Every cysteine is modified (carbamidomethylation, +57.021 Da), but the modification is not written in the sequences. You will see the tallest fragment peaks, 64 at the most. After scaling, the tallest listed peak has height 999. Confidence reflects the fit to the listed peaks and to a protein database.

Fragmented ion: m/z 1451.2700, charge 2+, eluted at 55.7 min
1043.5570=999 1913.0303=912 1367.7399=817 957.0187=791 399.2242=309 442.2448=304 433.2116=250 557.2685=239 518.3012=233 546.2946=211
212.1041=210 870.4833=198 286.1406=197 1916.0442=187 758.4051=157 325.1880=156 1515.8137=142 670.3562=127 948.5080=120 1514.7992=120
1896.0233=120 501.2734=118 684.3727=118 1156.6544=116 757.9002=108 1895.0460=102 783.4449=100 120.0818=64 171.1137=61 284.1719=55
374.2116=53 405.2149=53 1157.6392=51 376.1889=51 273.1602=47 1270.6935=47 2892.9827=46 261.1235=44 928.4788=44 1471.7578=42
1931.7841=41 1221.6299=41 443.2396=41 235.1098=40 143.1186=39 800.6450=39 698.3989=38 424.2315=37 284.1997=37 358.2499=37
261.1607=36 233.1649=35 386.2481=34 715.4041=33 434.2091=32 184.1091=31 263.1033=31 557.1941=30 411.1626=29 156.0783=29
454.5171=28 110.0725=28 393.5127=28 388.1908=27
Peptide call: (carb)-WLNEKFKLGLDFPNLPYLIDGTHK
How sure: strong
Molecular formula: C138H205N33O36; Error: +1.0 ppm; From protein: Glutathione S-transferase Mu 2 (GSTM2, P28161)
Fragment annotation:
ion	m/z
y2 +HK	284.1719
y4 +GT	442.2448
y5 +D	557.2685
y6 +I	670.3562
y7 +L	783.4449
y9 +PY	1043.5570
y10 +L	1156.6544
y11 +N	1270.6935
y12 +P	1367.7399
y12^2	684.3727
y13 +F	1514.7992
y13^2	757.9002
y17	1913.0303
y17^2	957.0187
y4-H2O	424.2315
y8-H2O	928.4788
y17-H2O	1895.0460
y17-NH3	1896.0233
y17-NH3^2	948.5080
b20-H2O^2	1221.6299
internal LG-CO	143.1186
internal LG	171.1137
internal PN-CO	184.1091
internal PN	212.1041
internal DF-CO	235.1098
internal PY	261.1235
internal DF	263.1033
internal LGL	284.1997
internal GLD	286.1406
internal PNL	325.1880
internal LPY	374.2116
internal LDF	376.1889
internal LGLD	399.2242
internal EKF	405.2149
internal DGTH	411.1626
internal GLDF	433.2116
immonium H	110.0725
immonium F	120.0818
y13^2 13C	758.4051
y13 13C	1515.8137

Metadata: Sampled organism(s): Homo sapiens. The method of fragmentation was HCD.